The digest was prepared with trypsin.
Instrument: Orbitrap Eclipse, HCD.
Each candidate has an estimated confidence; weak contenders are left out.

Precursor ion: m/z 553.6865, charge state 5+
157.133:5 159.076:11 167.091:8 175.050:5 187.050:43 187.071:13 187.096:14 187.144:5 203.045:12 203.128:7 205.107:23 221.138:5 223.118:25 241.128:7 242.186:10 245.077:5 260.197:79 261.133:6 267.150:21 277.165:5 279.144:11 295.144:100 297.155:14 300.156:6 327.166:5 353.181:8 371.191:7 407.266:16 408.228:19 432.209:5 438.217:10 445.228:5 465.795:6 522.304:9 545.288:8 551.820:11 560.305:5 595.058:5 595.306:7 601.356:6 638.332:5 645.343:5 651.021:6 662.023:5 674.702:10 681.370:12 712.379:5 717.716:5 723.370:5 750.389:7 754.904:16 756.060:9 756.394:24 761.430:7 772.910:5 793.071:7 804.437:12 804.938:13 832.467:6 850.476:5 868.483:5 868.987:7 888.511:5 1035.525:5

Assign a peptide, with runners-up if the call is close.
GELAQDEANTKVFC(cam)VGDKSRAILSR - 99%

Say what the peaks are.
159.076	a2
187.071	b2
300.156	b3
353.181	b4-H2O
371.191	b4
465.795	y8^2
551.820	y10^2
601.356	y11^2
651.021	y17^3
674.702	y18^3
681.370	y12^2
717.716	y19^3
754.904	y13^2
756.060	y20^3
804.437	y14^2
804.938	y14^2+i
868.483	y15^2
868.987	y15^2+i

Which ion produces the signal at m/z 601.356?
The peak at m/z 601.356 is the ion y11^2, which here means the last 11 residues (VGDKSRAILSR), charge 2+.

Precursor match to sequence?
The expected m/z is 553.6868, making the error -0.5 ppm.

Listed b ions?
b2, b3 and b4.

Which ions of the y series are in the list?
y8, y10, y11, y12, y13, y14, y15, y17, y18, y19 and y20.